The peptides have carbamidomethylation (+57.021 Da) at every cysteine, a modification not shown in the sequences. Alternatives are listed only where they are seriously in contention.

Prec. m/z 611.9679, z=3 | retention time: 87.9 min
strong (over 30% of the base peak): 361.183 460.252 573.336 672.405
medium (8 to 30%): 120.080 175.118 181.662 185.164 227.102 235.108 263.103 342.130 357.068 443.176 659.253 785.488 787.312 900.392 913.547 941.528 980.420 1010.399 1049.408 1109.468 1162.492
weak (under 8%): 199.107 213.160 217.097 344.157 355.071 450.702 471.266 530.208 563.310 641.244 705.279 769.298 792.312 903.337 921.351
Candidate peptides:
1) FDPEDTSEQLVIVGER 0.99
Precursor error: +1.4 ppm
Intensity explained: 79%
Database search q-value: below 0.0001
Taxon: Mycobacterium tuberculosis
Neutral mass: 1832.882 Da
Residues the ladder does not order: F1-D2, P3-T6, G14-E15
What each peak is:
175.12: y1
361.18: y3
460.25: y4
573.34: y5
672.41: y6
785.49: y7
913.55: y8
263.10: b2
705.28: b6
792.31: b7
921.35: b8
1049.41: b9
1162.49: b10
344.16: y3-NH3
903.34: b8-H2O
235.11: a2
185.16: internal LV-CO
199.11: internal PE-CO
213.16: internal LV
227.10: internal PE
342.13: internal DPE
443.18: internal PEDT
530.21: internal PEDTS
659.25: internal PEDTSE
120.08: immonium F

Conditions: The analysed material came from Mycobacterium tuberculosis H37Rv. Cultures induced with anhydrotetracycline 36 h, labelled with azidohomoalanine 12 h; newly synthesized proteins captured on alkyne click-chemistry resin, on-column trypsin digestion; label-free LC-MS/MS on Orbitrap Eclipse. Proteins were cut into peptides with trypsin. Acquisition was done on Orbitrap Eclipse.